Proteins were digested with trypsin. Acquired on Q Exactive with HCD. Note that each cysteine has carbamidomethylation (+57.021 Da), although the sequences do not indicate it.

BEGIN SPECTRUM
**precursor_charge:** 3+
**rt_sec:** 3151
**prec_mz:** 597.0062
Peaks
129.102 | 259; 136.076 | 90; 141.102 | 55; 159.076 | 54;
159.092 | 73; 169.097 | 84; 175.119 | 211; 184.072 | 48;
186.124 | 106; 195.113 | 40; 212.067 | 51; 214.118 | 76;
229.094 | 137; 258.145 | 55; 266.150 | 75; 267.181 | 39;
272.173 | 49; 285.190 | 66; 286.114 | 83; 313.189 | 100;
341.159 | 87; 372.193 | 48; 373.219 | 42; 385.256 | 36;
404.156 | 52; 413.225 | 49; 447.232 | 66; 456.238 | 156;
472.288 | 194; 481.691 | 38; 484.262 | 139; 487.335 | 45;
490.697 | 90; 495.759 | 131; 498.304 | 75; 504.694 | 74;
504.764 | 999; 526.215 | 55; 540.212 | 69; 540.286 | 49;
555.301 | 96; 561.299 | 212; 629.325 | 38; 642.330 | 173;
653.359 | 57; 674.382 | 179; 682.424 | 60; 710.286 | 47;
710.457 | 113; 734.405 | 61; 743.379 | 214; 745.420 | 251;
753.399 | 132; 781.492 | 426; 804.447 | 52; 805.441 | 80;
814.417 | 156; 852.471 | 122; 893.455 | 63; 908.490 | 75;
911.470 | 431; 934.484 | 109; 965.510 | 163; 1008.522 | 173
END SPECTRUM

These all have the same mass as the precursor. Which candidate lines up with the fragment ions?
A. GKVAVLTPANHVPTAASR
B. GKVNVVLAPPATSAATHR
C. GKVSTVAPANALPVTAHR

B; GKVNVVLAPPATSAATHR.

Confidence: 99%
Annotated peaks: [(504.764, "y10++"), (911.470, "y9"), (781.492, "b8"), (743.379, "y7"), (175.119, "y1"), (642.330, "y6"), (1008.522, "y10"), (456.238, "y9++"), (814.417, "y8"), (484.262, "y4"), (495.759, "y10-H2O++"), (710.457, "b7"), (186.124, "b2"), (313.189, "VNV internal"), (555.301, "y5"), (169.097, "b2-NH3"), (214.118, "VN internal"), (498.304, "b5"), (266.150, "APP internal"), (285.190, "b3"), (447.232, "y9-H2O++"), (893.455, "y9-H2O"), (159.076, "SA internal"), (540.286, "y11++"), (413.225, "y3"), (372.193, "y7++"), (195.113, "PP internal"), (267.181, "b3-H2O")]